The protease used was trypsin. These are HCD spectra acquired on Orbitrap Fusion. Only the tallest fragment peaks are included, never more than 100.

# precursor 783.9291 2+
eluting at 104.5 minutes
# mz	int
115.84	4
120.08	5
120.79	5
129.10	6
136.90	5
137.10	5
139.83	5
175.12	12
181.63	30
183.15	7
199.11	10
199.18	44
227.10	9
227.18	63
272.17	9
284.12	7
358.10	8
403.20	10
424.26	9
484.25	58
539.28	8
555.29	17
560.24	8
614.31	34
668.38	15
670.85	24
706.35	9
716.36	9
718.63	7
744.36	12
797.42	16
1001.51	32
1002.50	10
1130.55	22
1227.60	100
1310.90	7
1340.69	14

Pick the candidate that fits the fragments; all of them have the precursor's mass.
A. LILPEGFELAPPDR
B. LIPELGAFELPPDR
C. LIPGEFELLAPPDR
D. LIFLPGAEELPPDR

LILPEGFELAPPDR, listed as A.

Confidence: high, 99%
Assignments:
  120.08 imm F
  175.12 y1
  199.11 int(PE-CO)
  199.18 a2
  227.10 int(PE)
  227.18 b2
  284.12 int(PEG)
  484.25 y4
  555.29 y5
  560.24 int(PEGFE)
  614.31 y11^2
  668.38 y6
  670.85 y12^2
  797.42 y7
  1001.51 y9
  1130.55 y10
  1227.60 y11
  1340.69 y12